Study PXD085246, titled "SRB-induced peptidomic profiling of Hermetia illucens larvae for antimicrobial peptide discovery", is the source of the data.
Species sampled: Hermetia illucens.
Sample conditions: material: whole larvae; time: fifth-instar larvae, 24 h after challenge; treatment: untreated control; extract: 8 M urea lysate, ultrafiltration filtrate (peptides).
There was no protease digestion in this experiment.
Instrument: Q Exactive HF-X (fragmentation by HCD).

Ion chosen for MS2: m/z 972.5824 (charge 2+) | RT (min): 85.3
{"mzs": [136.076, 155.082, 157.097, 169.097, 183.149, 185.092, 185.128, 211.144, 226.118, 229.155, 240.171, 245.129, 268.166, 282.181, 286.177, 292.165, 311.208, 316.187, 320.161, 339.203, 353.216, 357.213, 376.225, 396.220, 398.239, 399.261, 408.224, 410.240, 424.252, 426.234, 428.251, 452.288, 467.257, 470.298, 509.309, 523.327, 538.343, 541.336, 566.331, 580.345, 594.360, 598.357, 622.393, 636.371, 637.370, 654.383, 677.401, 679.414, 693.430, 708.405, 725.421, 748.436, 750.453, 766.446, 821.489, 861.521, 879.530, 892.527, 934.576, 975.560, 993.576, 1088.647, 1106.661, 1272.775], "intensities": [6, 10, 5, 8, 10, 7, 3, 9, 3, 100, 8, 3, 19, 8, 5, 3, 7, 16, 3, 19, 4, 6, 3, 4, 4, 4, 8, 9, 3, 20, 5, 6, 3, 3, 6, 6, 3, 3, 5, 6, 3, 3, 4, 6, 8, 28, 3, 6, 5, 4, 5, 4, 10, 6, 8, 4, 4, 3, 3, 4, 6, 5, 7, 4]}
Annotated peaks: y2 at 229.155; y3 at 316.187; y7 at 654.383; y8 at 725.421; b2 at 185.128; b3 at 286.177; b4 at 399.261; b5 at 470.298; b6 at 541.336; b7 at 598.357; b9 at 766.446; b10 at 879.530; b12 at 993.576; b13 at 1106.661; y2-H2O at 211.144; y7-H2O at 636.371; b3-H2O at 268.166; b5-H2O at 452.288; b6-H2O at 523.327; b7-H2O at 580.345; b8-H2O at 677.401; b9-H2O at 748.436; b10-H2O at 861.521; b12-H2O at 975.560; b13-H2O at 1088.647; b15-H2O at 1272.775; internal-GP at 155.082; internal-SP-CO at 157.097; internal-PA at 169.097; internal-SP at 185.092; internal-AGP at 226.118; internal-PAL at 282.181; internal-GPAL at 339.203; internal-ATLA at 357.213; internal-PGIAS at 426.234; internal-PALGGI at 509.309
Proposed peptide: IATLAAGPALGGILAPGIASPL, probability 0.99
Mods: none
Elemental formula: C90H154N22O25
Mass error: +2.4 ppm
Share of listed intensity explained: 71%
Bond coverage: 14 of 21
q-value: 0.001